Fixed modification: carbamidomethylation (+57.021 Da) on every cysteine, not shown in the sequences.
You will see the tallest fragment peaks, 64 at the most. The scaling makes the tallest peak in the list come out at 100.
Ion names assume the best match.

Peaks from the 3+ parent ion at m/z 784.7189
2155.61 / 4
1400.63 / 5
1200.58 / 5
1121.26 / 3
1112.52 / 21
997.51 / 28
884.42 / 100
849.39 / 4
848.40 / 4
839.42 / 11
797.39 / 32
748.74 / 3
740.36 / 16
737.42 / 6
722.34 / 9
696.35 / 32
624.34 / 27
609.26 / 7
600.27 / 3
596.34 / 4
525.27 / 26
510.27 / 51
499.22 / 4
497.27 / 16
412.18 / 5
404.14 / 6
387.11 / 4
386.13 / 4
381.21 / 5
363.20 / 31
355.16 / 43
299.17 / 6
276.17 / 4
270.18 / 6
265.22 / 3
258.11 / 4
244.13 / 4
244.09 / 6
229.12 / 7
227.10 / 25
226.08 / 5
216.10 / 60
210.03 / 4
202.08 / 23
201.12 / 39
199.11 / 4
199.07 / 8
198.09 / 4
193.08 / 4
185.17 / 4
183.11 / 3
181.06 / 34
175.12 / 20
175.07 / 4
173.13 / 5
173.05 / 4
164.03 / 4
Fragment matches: [(175.12, "y1"), (276.17, "y2"), (363.20, "y3"), (510.27, "y4"), (696.35, "y5"), (797.39, "y6"), (884.42, "y7"), (997.51, "y8"), (1112.52, "y9"), (1400.63, "y12"), (216.10, "b2"), (740.36, "b7"), (839.42, "b8"), (198.09, "b2-H2O"), (199.07, "b2-NH3"), (609.26, "b6-H2O"), (722.34, "b7-H2O"), (173.13, "int. LS-CO"), (183.11, "int. LS-H2O"), (199.11, "int. PE-CO"), (201.12, "int. LS"), (202.08, "int. SN"), (227.10, "int. PE"), (229.12, "int. DI"), (258.11, "int. EQ"), (270.18, "int. GLV"), (299.17, "int. QGL"), (355.16, "int. QPE"), (404.14, "int. SNSD"), (412.18, "int. PEQG"), (525.27, "int. PEQGL"), (624.34, "int. PEQGLV")]
Top hit: SQPEQGLVLSNSDISTWFSTR [98%]
Mods: none; Calculated mass: 2351.1394 Da; Precursor mass error: -1.9 ppm; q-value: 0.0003; Protein's organism: Sordaria macrospora

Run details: Species sampled: Sordaria macrospora. Sample conditions: material: mycelium, biotin affinity-enriched proteins; medium: Biomalt maize medium. The protease used was trypsin. MS instrument: Q Exactive HF. The software merged each recognised isotope cluster into one peak at charge 1.